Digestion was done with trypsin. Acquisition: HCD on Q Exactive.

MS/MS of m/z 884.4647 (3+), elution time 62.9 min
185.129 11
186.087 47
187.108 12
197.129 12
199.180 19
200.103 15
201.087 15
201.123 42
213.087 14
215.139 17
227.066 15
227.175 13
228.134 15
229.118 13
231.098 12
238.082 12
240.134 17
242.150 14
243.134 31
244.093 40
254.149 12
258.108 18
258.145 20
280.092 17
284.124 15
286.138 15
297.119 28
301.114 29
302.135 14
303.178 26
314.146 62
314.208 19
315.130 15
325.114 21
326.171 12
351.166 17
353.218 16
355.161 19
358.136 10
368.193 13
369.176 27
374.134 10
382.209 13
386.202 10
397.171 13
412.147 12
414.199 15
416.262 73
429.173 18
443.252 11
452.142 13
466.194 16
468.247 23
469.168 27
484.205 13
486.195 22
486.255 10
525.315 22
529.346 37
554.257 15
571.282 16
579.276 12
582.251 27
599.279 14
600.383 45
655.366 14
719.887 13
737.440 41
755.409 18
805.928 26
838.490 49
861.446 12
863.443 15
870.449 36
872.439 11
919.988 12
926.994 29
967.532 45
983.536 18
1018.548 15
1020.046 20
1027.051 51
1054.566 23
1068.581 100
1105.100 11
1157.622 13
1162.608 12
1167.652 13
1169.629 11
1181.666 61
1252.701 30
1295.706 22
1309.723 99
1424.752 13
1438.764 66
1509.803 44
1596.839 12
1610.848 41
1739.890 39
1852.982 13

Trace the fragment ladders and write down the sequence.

The neutral mass is 2650.372 Da for the 3+ precursor at m/z 884.4647.

Stepping through the y ions from the C-terminus, beginning from water plus a proton (19.018):
y2 303.178: +284.160 = a gap that fits Q + R (order open)
y3 416.262: +113.084 = L/I
y4 529.346: +113.084 = L/I
y5 600.383: +71.037 = A
y6 737.440: +137.057 = H
y7 838.490: +101.050 = T
y8 967.532: +129.042 = E
y9 1068.581: +101.049 = T
y10 1181.666: +113.085 = L/I
y11 1252.701: +71.035 = A
y12 1309.723: +57.022 = G
y13 1438.764: +129.041 = E
y14 1509.803: +71.039 = A
y15 1610.848: +101.045 = T
y16 1739.890: +129.042 = tentatively E
y17 1852.982: +113.092 = L/I
From the last y ion up to MH+: 798.40 = unidentified residues

b ions: N-terminus first, starting mass one proton (1.007):
b2 186.087: +185.080 = a gap that fits A + N, or G + Q (order open)
b3 314.146: +128.059 = Q
b4 429.173: +115.027 = D
b5 486.195: +57.022 = G
b6 599.279: +113.084 = L/I

Given the precursor mass, the b ion at 599.279 and the y ion at 1852.982 break bonds that are 200.13 apart: a gap that fits L/I + S, or T + V (order open)

Sequence with mass gaps: <gap 185.080>QDGL<gap 200.13>L<gap 129.042>TAEGALTETHALL<gap 284.160>. I and L are not distinguished.

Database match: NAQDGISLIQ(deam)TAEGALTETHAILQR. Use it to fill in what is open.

185.080 = NA (calculated 185.080)
200.13 = SL (calculated 200.116)
129.042 = Q(deam) (calculated 129.043)
284.160 = QR (calculated 284.160)
Its calculated mass is 2650.356 Da, and the precursor gives 2650.372.

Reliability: firm
Ions assigned: 185.129 (AL internal), 186.087 (b2), 197.129 (LT-H2O internal), 199.180 (LI-CO internal), 200.103 (AQ internal), 201.087 (AE internal), 201.123 (IS internal), 213.087 (Q(deam)T-H2O internal), 215.139 (LT internal), 227.175 (LI internal), 231.098 (Q(deam)T internal), 240.134 (GIS-H2O internal), 242.150 (LQ internal), 243.134 (IQ(deam) internal), 244.093 (QD internal), 258.108 (AEG internal), 258.145 (GIS internal), 284.124 (Q(deam)TA-H2O internal), 286.138 (DGI internal), 297.119 (b3-NH3), 301.114 (QDG internal), 302.135 (Q(deam)TA internal), 303.178 (y2), 314.146 (b3), 314.208 (ISL internal), 315.130 (AQD internal), 412.147 (b4-NH3), 414.199 (QDGI internal), 416.262 (y3), 429.173 (b4), 443.252 (SLIQ(deam) internal), 469.168 (b5-NH3), 486.195 (b5), 529.346 (y4), 571.282 (a6), 582.251 (b6-NH3), 599.279 (b6), 600.383 (y5), 655.366 (y12 2+), 719.887 (y13 2+), 737.440 (y6), 755.409 (y14 2+), 805.928 (y15 2+), 838.490 (y7), 861.446 (y16-H2O 2+), 870.449 (y16 2+), 926.994 (y17 2+), 967.532 (y8), 983.536 (y18 2+), 1027.051 (y19 2+), 1068.581 (y9), 1181.666 (y10), 1252.701 (y11), 1309.723 (y12), 1438.764 (y13), 1509.803 (y14), 1610.848 (y15), 1739.890 (y16), 1852.982 (y17)